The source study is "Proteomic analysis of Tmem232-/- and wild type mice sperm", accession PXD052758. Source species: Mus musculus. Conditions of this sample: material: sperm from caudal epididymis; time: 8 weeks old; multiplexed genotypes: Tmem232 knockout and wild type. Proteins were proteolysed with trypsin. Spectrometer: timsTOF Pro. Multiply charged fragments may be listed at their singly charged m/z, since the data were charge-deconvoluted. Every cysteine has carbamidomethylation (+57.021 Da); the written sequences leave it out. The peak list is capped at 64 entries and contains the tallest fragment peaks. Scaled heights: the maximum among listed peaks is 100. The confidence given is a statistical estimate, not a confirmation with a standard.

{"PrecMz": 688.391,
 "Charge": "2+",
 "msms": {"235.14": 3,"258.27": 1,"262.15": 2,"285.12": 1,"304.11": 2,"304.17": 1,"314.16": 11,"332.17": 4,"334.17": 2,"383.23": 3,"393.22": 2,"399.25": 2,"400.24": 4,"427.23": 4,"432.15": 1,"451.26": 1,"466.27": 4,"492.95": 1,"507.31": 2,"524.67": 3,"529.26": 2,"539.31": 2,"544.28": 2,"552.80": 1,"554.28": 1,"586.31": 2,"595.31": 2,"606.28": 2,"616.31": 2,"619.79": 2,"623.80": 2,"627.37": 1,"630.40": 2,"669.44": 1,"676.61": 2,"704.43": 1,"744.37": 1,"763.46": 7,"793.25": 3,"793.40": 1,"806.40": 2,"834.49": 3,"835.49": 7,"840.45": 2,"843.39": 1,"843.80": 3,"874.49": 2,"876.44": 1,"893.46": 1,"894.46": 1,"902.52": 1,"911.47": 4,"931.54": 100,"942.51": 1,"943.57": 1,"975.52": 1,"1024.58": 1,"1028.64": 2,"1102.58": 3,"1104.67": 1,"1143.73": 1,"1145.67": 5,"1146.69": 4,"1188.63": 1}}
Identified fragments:
- 763.46: y7
- 834.49: y8
- 931.54: y9
- 466.27: y9(2+)
- 1145.67: y11
- 332.17: b3
- 314.16: b3-H2O
- 304.17: a3
- 383.23: internal TIPA
Putative peptide: MVTIPAGSILAFR, very likely, 90%
Modified residues: none
Matched intensity: 56%
Cleavages seen: 5 of 12
Protein match: Gasdermin-D (Gsdmd, Q9D8T2)
Position in protein: 206-218
Organism: Mus musculus
Order taken from the database: M1-V2, G7-R13